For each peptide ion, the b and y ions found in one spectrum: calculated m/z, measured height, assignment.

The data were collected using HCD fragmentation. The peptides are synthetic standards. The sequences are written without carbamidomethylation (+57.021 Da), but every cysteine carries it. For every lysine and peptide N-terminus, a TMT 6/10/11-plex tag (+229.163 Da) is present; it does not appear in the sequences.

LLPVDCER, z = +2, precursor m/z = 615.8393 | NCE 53
175.119	729	y1
304.162	100	y2
343.254	999	b1
456.338	569	b2
464.192	330	y3
553.391	20	b3
579.219	30	y4
652.460	20	b4
678.288	20	y5
767.486	20	b5
775.340	30	y6

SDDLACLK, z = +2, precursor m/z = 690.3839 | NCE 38
317.202	190	b1
376.276	609	y1
432.229	500	b2
489.360	210	y2
547.256	999	b3
649.390	240	y3
660.340	220	b4
720.428	170	y4
731.377	220	b5
833.512	220	y5
891.408	160	b6
948.539	90	y6
1004.492	70	b7
1063.566	40	y7

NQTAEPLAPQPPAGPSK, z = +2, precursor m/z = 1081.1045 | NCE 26
344.213	20	b1
376.276	30	y1
472.272	50	b2
554.322	10	y9^2
560.361	100	y3
573.319	50	b3
617.382	130	y4
644.357	100	b4
694.909	20	y12^2
773.399	699	b5
785.472	70	y6
870.452	30	b6
882.525	929	y7
983.536	250	b7
1010.583	20	y8
1054.573	999	b8
1107.636	969	y9
1151.626	10	b9
1178.673	200	y10
1279.684	619	b10
1291.757	20	y11
1376.737	20	b11
1388.810	529	y12
1517.853	80	y13
1544.827	60	b13
1588.890	50	y14
1601.849	40	b14
1689.937	20	y15